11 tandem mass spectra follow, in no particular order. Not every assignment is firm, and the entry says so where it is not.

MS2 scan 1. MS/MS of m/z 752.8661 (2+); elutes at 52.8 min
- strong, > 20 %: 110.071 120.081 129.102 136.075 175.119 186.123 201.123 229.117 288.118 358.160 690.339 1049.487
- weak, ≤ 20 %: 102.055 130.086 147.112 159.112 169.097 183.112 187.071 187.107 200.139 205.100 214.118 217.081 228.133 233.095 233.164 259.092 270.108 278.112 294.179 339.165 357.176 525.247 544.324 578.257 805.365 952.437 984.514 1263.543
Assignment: ADTMTPDEVHLFK as its M+1 isotope
Probability: 99%
Could also be: none found
Modifications: none
Formula: C66H102N16O22S
Matched intensity: 30%
Order taken from the database: A1-D2, M4-T5, P6-V9, H10-L11
Matched peaks: 102.06 is Imm-E, 110.07 is Imm-H, 120.08 is Imm-F, 129.10 is y1-H2O+, 130.09 is y1-NH3+, 147.11 is y1+, 187.07 is b2+, 270.11 is b3-H2O+, 288.12 is b3+, 294.18 is y2+, 544.32 is y4+, 578.26 is internal-PDEVH, 984.51 is y8+

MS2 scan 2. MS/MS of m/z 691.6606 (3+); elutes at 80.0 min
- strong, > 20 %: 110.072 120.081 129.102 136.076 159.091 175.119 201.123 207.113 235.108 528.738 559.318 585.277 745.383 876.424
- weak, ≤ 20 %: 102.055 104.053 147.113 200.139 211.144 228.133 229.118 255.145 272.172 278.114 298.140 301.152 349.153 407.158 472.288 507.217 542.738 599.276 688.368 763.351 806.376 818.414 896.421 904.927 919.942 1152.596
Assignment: AYNLSPELSALMGESSLPR with a calcium ion in place of two protons (+37.947 Da) (unlocalised)
Probability: 90%
Could also be: none found
Matched peaks: 102.06 is Imm-E, 104.05 is Imm-M, 136.08 is Imm-Y, 175.12 is y1+, 201.12 is internal-LS, 207.11 is a2+, 211.14 is internal-LP, 228.13 is y4-NH3++, 235.11 is b2+, 255.15 is y2-NH3+, 272.17 is y2+, 278.11 is internal-YN, 349.15 is b3+, 472.29 is y4+, 559.32 is y5+, 688.37 is y6+, 745.38 is y7+, 806.38 is y15++, 876.42 is y8+, 919.94 is y17++

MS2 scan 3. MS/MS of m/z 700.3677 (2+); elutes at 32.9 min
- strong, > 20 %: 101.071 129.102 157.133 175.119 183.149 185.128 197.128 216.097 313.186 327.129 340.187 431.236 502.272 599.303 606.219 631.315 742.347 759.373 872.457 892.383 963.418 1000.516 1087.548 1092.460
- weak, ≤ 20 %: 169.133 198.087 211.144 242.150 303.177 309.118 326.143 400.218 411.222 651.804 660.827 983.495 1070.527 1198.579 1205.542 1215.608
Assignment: ALQSQLQEAQQR
Probability: 99%
Could also be: none found
Modifications: none
Formula: C57H98N20O21
Precursor error: -0.5 ppm
Matched intensity: 72%
Order taken from the database: A1-L2
Matched peaks: 101.07 is Imm-Q, 157.13 is a2+, 175.12 is y1+, 185.13 is b2+, 198.09 is internal-QS-H2O, 216.10 is internal-QS, 242.15 is internal-LQ, 303.18 is y2+, 313.19 is b3+, 400.22 is b4+, 431.24 is y3+, 502.27 is y4+, 599.30 is y10-H2O++, 631.32 is y5+, 742.35 is y6-NH3+, 759.37 is y6+, 872.46 is y7+, 983.50 is y8-NH3+, 1000.52 is y8+, 1070.53 is y9-NH3+, 1087.55 is y9+, 1198.58 is y10-NH3+, 1215.61 is y10+

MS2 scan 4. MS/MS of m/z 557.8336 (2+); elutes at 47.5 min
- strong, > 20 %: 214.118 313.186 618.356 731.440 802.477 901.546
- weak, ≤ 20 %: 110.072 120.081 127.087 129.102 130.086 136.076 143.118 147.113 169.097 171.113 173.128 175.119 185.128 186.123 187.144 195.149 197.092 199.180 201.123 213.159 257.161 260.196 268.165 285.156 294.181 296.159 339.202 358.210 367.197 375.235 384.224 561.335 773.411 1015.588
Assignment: VNVAIGSVTVR
Probability: 99%
Could also be: none found
Modifications: none
Formula: C48H87N15O15
Precursor error: +1.8 ppm
Matched intensity: 79%
Order taken from the database: S7-V8, T9-V10
Matched peaks: 143.12 is internal-VA-CO, 171.11 is internal-VA, 173.13 is internal-VT-CO, 175.12 is y1+, 185.13 is internal-AI, 186.12 is a2+, 197.09 is b2-NH3+, 201.12 is internal-VT, 214.12 is b2+, 257.16 is y2-NH3+, 285.16 is internal-NVA, 296.16 is b3-NH3+, 313.19 is b3+, 358.21 is y3-NH3+, 367.20 is b4-NH3+, 375.24 is y3+, 384.22 is b4+, 561.34 is y5+, 618.36 is y6+, 731.44 is y7+, 802.48 is y8+, 901.55 is y9+, 1015.59 is y10+

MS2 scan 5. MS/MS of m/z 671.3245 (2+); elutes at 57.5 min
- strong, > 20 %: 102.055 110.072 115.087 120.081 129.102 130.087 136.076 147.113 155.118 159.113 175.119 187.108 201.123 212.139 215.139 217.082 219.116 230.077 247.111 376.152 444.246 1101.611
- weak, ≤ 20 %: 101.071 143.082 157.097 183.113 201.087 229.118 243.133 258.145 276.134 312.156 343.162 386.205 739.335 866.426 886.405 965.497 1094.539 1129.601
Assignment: M(+15.99)VEVSDLFEQK as its M+1 isotope
Probability: 75%
Could also be: other, 25%
Matched peaks: 101.07 is Imm-Q, 102.06 is Imm-E, 120.08 is Imm-F, 129.10 is y1-H2O+, 130.09 is y1-NH3+, 147.11 is y1+, 183.11 is b2-CH4SO+, 219.12 is a2+, 247.11 is b2+, 258.15 is y2-NH3+, 312.16 is b3-CH4SO+, 376.15 is b3+, 386.21 is y3-H2O+, 866.43 is y7+, 965.50 is y8+, 1094.54 is y9+

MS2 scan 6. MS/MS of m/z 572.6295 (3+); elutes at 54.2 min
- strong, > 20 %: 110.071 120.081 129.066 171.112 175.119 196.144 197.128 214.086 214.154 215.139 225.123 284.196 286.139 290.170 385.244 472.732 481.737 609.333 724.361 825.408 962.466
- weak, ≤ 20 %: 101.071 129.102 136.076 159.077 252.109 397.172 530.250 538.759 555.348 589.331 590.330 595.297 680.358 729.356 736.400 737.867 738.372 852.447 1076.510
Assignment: QIN(+0.98)GLLNHTDSAYIR
Probability: 90%
Could also be: none found
Modifications: deamidation on N3
Formula: C74H118N22O25
Precursor error: +1.6 ppm
Matched intensity: 62%
Order taken from the database: Q1-I2, G4-L5, S11-I14
Matched peaks: 101.07 is a1+, 110.07 is Imm-H, 136.08 is Imm-Y, 159.08 is internal-SA, 171.11 is internal-GL, 175.12 is y1+, 214.15 is a2+, 225.12 is b2-NH3+, 252.11 is internal-NH, 284.20 is internal-GLL, 286.14 is internal-IN(+0.98)G, 397.17 is b4-NH3+, 472.73 is y8-H2O++, 481.74 is y8++, 530.25 is y9-NH3++, 538.76 is y9++, 595.30 is y10++, 609.33 is y5+, 680.36 is y12++, 724.36 is y6+, 729.36 is y13-NH3++, 736.40 is b7-H2O+, 737.87 is y13++, 738.37 is y13++ isotope, 825.41 is y7+, 962.47 is y8+, 1076.51 is y9+

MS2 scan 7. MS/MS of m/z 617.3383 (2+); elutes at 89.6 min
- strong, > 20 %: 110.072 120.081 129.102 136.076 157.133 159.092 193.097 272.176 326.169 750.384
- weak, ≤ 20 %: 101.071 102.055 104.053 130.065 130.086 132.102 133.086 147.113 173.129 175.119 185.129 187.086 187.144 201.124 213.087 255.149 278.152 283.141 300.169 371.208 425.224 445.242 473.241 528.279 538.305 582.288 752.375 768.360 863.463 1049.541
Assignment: ALWIPDLFMK
Probability: 99%
Could also be: none found
Modifications: none
Formula: C61H92N12O13S
Precursor error: -0.6 ppm
Matched intensity: 64%
Order taken from the database: A1-L2, P5-D6
Matched peaks: 104.05 is Imm-M, 120.08 is Imm-F, 129.10 is y1-H2O+, 130.09 is y1-NH3+, 147.11 is y1+, 157.13 is a2+, 159.09 is Imm-W, 185.13 is b2+, 213.09 is internal-PD, 272.18 is internal-LW-CO, 278.15 is y2+, 300.17 is internal-LW, 326.17 is internal-IPD, 371.21 is b3+, 425.22 is y3+, 473.24 is internal-PDLF, 538.31 is y4+, 750.38 is y6+, 863.46 is y7+, 1049.54 is y8+

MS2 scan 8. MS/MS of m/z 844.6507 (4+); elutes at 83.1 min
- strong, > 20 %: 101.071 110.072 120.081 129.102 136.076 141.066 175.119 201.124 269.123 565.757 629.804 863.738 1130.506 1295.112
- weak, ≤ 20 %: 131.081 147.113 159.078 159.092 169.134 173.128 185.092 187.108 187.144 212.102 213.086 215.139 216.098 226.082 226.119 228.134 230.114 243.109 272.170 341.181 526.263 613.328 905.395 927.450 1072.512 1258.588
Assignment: GTQTGVQNPFSDNHFLEMIKPQMQEMNPR as its M+1 isotope
Probability: 90%
Could also be: none found
Modifications: none
Formula: C144H224N42O46S3
Matched intensity: 61%
Order taken from the database: G1-T2, Q3-N8, P9-I19, P21-Q22, M23-N27
Matched peaks: 101.07 is Imm-Q, 110.07 is Imm-H, 120.08 is Imm-F, 131.08 is a2+, 141.07 is b2-H2O+, 159.08 is b2+, 175.12 is y1+, 212.10 is internal-NP, 226.12 is internal-PQ, 228.13 is internal-VQ, 230.11 is internal-TQ, 243.11 is internal-QN, 269.12 is b3-H2O+, 272.17 is y2+, 526.26 is b6-H2O+, 565.76 is y9++, 629.80 is y10++, 863.74 is y21+++, 905.40 is y7+, 1130.51 is y9+, 1295.11 is y21++

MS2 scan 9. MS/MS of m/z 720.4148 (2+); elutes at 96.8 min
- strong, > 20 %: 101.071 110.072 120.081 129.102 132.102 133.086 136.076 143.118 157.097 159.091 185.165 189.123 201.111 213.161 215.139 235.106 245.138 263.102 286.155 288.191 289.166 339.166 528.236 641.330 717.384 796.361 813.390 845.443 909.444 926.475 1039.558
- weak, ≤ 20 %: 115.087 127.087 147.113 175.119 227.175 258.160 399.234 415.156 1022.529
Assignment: VWINQGDIILVGL
Probability: 99%
Could also be: none found
Modifications: none
Formula: C68H110N16O18
Precursor error: -2.3 ppm
Matched intensity: 39%
Order taken from the database: V1-W2, N4-D7
Matched peaks: 101.07 is Imm-Q, 132.10 is y1+, 159.09 is Imm-W, 189.12 is y2+, 258.16 is a2+, 286.16 is b2+, 288.19 is y3+, 399.23 is b3+, 415.16 is internal-NQGD, 796.36 is b7-NH3+, 813.39 is b7+, 909.44 is b8-NH3+, 926.48 is b8+, 1022.53 is b9-NH3+, 1039.56 is b9+

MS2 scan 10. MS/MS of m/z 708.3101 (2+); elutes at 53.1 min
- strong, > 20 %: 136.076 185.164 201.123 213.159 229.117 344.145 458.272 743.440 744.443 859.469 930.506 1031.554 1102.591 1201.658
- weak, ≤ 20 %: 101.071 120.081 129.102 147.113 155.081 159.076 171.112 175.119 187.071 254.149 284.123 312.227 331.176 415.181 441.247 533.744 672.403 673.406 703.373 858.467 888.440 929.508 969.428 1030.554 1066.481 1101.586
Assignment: DAYPGEFSEAW(+15.99)K
Probability: 35%
Could also be: other, 65%
Matched peaks: 120.08 is Imm-F, 129.10 is y1-H2O+, 136.08 is Imm-Y, 147.11 is y1+, 159.08 is a2+, 187.07 is b2+, 331.18 is y2-H2O+, 533.74 is y9++, 969.43 is y8+, 1066.48 is y9+

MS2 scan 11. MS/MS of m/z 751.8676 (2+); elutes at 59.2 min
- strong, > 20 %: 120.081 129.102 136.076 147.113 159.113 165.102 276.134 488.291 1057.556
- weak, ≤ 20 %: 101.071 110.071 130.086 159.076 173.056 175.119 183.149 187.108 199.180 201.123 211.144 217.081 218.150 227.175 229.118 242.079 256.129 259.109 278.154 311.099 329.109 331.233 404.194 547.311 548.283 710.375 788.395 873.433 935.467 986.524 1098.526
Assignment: FQQYFDNAPLMK as its M+1 isotope
Probability: 90%
Could also be: none found
Modifications: none
Formula: C70H100N16O19S
Matched intensity: 54%
Order taken from the database: F1-Q2, D6-A8, P9-L10
Matched peaks: 101.07 is Imm-Q, 120.08 is Imm-F, 129.10 is y1-H2O+, 130.09 is y1-NH3+, 136.08 is Imm-Y, 147.11 is y1+, 183.15 is internal-PL-CO, 211.14 is internal-PL, 259.11 is b2-NH3+, 276.13 is b2+, 278.15 is y2+, 404.19 is b3+, 488.29 is y4+, 788.40 is y7+, 935.47 is y8+, 1098.53 is y9+

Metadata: Sample: Drosophila melanogaster. Enzyme used for proteolysis: trypsin. MS2 spectra: HCD, acquired on Q Exactive.